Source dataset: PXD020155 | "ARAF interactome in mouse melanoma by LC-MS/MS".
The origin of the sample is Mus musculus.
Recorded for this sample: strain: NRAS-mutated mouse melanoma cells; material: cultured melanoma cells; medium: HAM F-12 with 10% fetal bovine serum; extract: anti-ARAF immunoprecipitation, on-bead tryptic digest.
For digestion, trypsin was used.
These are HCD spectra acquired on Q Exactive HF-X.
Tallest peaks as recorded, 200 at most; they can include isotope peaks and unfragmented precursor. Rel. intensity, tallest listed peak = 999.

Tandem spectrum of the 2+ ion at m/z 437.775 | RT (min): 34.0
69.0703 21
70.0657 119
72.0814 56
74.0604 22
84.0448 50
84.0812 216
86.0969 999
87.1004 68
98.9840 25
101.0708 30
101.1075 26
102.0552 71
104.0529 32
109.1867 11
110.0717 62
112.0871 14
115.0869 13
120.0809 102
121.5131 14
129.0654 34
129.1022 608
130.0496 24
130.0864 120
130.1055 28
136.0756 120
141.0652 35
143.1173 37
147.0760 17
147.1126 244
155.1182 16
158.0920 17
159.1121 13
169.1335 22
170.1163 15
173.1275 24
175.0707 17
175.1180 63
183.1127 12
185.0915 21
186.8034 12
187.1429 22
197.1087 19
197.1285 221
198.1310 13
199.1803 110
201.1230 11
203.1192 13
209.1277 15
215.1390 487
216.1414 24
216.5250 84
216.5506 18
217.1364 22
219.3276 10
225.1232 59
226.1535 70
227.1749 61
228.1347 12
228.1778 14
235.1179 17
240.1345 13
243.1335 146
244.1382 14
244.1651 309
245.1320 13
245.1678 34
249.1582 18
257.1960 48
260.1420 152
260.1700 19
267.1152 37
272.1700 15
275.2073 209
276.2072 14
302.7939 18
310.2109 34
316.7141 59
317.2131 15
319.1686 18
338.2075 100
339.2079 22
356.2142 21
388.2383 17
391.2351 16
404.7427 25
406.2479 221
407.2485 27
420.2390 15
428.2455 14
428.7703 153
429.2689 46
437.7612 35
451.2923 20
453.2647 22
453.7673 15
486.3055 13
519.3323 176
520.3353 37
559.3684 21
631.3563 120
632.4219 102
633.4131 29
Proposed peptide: ELILMKK
ID confidence: 99%
Calculated monoisotopic mass: 873.5358 Da
Intensity explained: 67%
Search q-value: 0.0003
Taxon: Mus musculus
Observed mass: 873.535 Da
Identified fragments:
84.0448 → Imm-E-H2O
84.0812 → Imm-K-NH3
86.0969 → Imm-L/I
87.1004 → Imm-L/I isotope
101.1075 → Imm-K
102.0552 → a(1)
104.0529 → Imm-M
129.1022 → y(1)-H2O
130.0864 → y(1)-NH3
130.1055 → y(1)-H2O isotope
147.1126 → y(1)
199.1803 → internal LI-CO
215.1390 → a(2)
216.1414 → a(2) isotope
217.1364 → internal LM-CO
225.1232 → b(2)-H2O
227.1749 → internal LI
228.1778 → internal LI isotope
243.1335 → b(2)
244.1382 → b(2) isotope
245.1320 → internal LM
257.1960 → y(2)-H2O
260.1420 → internal MK
260.1700 → y(4) 2+
275.2073 → y(2)
316.7141 → y(5) 2+
317.2131 → y(5) 2+ isotope
338.2075 → b(3)-H2O
339.2079 → b(3)-H2O isotope
356.2142 → b(3)
388.2383 → y(3)-H2O
406.2479 → y(3)
407.2485 → y(3) isotope
428.7703 → p-H2O 2+
429.2689 → p-H2O 2+ isotope
451.2923 → b(4)-H2O
519.3323 → y(4)
520.3353 → y(4) isotope
632.4219 → y(5)